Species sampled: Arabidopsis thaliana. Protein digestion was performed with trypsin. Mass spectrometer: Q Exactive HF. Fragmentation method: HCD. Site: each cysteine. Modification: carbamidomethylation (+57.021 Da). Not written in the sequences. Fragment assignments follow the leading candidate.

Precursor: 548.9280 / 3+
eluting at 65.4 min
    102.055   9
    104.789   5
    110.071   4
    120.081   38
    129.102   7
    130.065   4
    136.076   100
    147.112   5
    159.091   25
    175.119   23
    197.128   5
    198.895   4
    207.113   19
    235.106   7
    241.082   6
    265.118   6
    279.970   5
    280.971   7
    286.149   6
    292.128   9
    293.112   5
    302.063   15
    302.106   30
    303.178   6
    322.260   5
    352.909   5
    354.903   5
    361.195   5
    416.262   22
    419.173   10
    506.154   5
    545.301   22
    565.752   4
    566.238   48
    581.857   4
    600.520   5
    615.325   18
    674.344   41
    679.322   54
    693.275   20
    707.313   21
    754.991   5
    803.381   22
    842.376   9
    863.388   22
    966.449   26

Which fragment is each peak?
imm E	102.055
imm F	120.081
imm Y	136.076
y1	175.119
internal YE-CO	265.118
y2-NH3	286.149
internal YE	293.112
y2	303.178
y3	416.262
b3	419.173
y4	545.301
b4	566.238
b5-CH4SO	615.325
y5	674.344
b5	679.322
y6	803.381
b6	842.376
y7	966.449

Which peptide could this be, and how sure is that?
1. RM[Oxidation]DFIYEEELQR [almost certain]

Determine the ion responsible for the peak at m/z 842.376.
Peak at m/z 842.376, assigned b6: the first 6 residues (RMDFIY), charge 1+.

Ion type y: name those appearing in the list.
y1, y2, y3, y4, y5, y6 and y7.

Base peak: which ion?
m/z 136.076, ion imm Y, the immonium ion of tyrosine.

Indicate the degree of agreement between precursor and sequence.
The expected m/z is 548.9277, making the error +0.5 ppm.